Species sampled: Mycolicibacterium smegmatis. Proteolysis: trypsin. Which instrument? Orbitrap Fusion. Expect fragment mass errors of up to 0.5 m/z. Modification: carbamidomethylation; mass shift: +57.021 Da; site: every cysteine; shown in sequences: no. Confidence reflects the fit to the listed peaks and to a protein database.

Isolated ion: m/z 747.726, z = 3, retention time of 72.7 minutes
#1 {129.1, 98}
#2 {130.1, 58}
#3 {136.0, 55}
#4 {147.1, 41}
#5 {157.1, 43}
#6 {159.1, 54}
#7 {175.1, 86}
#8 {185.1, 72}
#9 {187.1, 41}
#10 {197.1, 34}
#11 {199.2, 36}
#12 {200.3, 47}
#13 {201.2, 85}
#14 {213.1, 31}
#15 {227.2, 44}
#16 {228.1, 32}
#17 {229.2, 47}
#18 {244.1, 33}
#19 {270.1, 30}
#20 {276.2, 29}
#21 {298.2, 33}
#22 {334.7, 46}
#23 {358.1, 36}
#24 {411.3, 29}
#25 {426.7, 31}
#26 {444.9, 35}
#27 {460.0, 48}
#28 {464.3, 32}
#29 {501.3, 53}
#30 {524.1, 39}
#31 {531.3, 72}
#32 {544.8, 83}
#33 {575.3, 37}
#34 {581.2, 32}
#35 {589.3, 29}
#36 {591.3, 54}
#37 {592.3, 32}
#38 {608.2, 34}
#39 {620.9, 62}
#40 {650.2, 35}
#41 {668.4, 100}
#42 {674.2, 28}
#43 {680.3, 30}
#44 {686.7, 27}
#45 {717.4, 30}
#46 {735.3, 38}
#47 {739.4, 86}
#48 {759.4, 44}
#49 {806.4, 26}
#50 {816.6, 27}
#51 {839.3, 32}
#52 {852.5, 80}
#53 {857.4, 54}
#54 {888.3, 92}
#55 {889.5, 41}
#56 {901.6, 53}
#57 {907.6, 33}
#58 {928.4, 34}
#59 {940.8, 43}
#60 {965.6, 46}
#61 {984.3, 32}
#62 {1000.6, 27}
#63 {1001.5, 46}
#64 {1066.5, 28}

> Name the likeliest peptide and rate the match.
RSEFAPAELSSTLLAHAGVER, 0.99

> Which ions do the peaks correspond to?
  175.1 y1+ +R
  531.3 y5+
  668.4 y6+ +H
  739.4 y7+ +A
  852.5 y8+ +L
  965.6 y9+ +L
  1066.5 y10+ +T
  620.9 y12++ +SS
  244.1 b2+ +RS
  187.1 b3++ +E
  591.3 b5+ +FA
  759.4 b7+ +PA
  444.9 b8++ +E
  1001.5 b9+ +L
  501.3 b9++
  544.8 b10++ +S
  157.1 y1-H2O+
  129.1 a1+
  686.7 b13-H2O++ or b13-NH3++